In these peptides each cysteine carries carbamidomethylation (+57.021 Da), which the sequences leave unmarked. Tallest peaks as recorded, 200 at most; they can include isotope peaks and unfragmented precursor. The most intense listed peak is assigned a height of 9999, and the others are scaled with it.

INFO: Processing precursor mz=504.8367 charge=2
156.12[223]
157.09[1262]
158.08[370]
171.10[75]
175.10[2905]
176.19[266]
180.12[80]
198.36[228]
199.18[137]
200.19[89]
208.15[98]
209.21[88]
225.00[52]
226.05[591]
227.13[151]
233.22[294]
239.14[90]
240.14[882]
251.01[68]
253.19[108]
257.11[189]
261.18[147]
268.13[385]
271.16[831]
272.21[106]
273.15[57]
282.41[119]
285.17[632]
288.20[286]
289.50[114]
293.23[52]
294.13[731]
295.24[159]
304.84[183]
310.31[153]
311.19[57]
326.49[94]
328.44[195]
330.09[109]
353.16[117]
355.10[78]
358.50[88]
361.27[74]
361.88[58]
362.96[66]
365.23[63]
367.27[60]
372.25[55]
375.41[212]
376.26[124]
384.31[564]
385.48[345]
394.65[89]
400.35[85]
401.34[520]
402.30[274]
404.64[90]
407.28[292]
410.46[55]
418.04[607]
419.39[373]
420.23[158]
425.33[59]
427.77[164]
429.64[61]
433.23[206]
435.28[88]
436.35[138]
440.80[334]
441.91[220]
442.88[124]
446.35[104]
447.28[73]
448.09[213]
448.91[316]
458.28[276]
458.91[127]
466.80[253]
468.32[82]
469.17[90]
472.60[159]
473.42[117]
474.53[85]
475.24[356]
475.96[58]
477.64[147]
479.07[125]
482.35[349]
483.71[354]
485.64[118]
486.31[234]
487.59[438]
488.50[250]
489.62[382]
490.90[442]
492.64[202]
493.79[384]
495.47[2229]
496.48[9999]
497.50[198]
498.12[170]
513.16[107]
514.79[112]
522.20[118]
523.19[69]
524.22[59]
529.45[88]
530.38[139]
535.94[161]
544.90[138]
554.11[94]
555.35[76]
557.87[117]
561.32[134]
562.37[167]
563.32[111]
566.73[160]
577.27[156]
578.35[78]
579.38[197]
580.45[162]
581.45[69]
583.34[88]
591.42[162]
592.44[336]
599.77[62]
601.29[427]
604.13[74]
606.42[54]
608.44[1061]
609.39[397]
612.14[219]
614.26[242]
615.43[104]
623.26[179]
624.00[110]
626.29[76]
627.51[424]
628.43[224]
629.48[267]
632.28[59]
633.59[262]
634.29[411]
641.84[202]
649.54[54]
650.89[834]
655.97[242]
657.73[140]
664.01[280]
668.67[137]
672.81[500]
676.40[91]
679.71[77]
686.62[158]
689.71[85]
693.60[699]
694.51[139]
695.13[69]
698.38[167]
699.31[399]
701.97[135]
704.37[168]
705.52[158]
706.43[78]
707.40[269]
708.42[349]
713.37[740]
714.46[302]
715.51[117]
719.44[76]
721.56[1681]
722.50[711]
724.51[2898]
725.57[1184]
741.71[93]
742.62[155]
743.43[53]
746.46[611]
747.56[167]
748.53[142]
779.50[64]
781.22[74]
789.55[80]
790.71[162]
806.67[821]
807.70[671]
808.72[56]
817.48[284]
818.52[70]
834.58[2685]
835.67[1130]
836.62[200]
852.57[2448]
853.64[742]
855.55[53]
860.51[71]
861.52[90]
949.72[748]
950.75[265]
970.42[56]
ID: RQPLIILR
Est. probability: 99%
PTMs: none; Theoretical neutral mass: 1007.6604 Da; Mass error: -1.5 ppm; Cleavages seen: 6 of 7; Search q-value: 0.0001; Source protein: RESC1/2 CYTH-like domain-containing protein (Tb07.22O10.680, Q57XL7); Protein positions: 408-415; Precursor neutral mass: 1007.659 Da
Labelled peaks: 157.09 [y1-H2O]; 175.10 [y1]; 268.13 [b2-NH3]; 271.16 [y2-NH3]; 285.17 [b2]; 288.20 [y2]; 384.31 [y3-NH3]; 401.34 [y3]; 608.44 [b5]; 609.39 [b5 13C]; 627.51 [y5]; 628.43 [y5 13C]; 721.56 [b6]; 722.50 [b6 13C]; 724.51 [y6]; 725.57 [y6 13C]; 834.58 [b7]; 835.67 [b7 13C]; 852.57 [y7]; 853.64 [y7 13C]

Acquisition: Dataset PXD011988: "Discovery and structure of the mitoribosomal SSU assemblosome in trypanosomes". Source organism: Trypanosoma brucei brucei TREU927. Proteolysis was carried out with trypsin. Instrument for these spectra: LTQ Orbitrap Elite. MS2 resolution: low (0.5 m/z tolerance).